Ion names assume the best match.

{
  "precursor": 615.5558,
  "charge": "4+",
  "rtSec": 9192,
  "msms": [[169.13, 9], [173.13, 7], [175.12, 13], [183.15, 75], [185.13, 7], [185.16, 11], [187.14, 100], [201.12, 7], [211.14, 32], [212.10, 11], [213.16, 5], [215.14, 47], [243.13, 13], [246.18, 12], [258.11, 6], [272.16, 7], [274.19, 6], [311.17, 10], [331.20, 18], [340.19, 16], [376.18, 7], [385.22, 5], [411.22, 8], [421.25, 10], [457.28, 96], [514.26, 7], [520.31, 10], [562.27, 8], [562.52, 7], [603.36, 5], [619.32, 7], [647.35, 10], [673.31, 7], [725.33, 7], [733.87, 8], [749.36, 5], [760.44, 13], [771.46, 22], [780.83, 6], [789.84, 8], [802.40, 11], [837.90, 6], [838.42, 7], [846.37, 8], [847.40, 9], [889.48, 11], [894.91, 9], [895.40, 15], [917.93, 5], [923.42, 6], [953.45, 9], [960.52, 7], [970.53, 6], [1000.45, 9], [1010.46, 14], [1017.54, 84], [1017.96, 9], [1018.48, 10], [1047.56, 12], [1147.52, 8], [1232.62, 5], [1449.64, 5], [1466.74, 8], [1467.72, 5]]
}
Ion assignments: y2 +VK (246.18), y4 +PN (457.28), y7(2+) +LRD (421.25), y8 +E (970.53), y10 +FD (1232.62), y12 +SF (1466.74), y12(2+) (733.87), y13(2+) +H (802.40), y15(2+) +C[Carbamidomethyl]A (917.93), y16(2+) +A (953.45), y17(2+) +E (1017.96), b2 +LT (215.14), b8-18 (838.42), a2 (187.14), internal PNV (311.17), internal PLE (340.19), internal LRD (385.22), internal PLEA (411.22), internal DELR (514.26)
Sequence: LTPLEAC[Carbamidomethyl]AHSFFDELRDPNVK [0.99]
Mods: carbamidomethylation on C7
Precursor mass error: -0.4 ppm
Explained intensity: 40%
Bond coverage: 11 of 20
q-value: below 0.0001
Organism: Mus musculus
Measured neutral mass: 2458.194 Da
Residues the ladder does not order: L1-T2, P3-L4, C7-A8, S10-F11, F12-D13, L15-D17, P18-N19, V20-K21

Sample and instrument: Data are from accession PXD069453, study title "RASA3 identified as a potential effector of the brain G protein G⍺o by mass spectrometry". Organism of origin: Mus musculus. The sample: material: whole brain lysate immunoprecipitate; treatment: anti-Gαo IP, GTPγS; dose: 100 µM nucleotide; extract: gel plug in-gel tryptic digest. Digestion of the proteins employed trypsin. The experiment used Q Exactive Plus as its mass spectrometer.